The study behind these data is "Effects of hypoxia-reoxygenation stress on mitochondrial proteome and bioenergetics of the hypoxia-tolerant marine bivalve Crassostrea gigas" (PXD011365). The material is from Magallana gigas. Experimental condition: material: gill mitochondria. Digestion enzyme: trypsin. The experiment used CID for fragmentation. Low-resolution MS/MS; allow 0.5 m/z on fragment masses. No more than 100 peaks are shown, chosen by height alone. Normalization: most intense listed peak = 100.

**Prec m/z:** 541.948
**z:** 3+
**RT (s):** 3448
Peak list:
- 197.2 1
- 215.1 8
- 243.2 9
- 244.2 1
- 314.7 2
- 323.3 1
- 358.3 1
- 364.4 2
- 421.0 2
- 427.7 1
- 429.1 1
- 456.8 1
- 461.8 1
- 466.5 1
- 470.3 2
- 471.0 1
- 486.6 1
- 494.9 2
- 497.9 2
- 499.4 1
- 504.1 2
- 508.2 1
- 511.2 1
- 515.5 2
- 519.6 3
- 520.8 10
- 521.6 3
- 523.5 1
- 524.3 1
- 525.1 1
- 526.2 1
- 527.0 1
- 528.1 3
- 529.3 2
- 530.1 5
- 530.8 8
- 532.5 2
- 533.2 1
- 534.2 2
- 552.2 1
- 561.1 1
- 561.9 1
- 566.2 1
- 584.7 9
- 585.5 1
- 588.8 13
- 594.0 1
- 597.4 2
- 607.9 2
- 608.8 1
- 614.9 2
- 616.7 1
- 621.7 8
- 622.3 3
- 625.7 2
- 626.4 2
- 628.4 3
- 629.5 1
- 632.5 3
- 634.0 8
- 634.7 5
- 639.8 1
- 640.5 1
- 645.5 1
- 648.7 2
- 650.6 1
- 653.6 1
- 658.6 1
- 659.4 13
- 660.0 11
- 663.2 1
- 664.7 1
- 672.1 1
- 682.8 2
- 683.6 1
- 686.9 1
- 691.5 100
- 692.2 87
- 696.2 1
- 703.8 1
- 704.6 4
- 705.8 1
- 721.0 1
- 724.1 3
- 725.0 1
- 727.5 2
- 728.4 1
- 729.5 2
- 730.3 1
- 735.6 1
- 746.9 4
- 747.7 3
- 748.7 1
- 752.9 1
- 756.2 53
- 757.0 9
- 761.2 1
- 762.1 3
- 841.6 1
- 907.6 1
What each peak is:
215.1: a2
243.2: b2
528.1: y8^2
584.7: y9^2
628.4: y5-NH3
629.5: y5-NH3 13C
634.0: y10^2
691.5: y11^2
756.2: y12^2
Interpretation: IEDVLM(ox)FDELQKK
Certainty: 85%
Alternatives: nothing close
PTMs: oxidation on M6
Formula: C72H118N16O24S
Monoisotopic mass: 1622.8226 Da
Matched intensity: 41%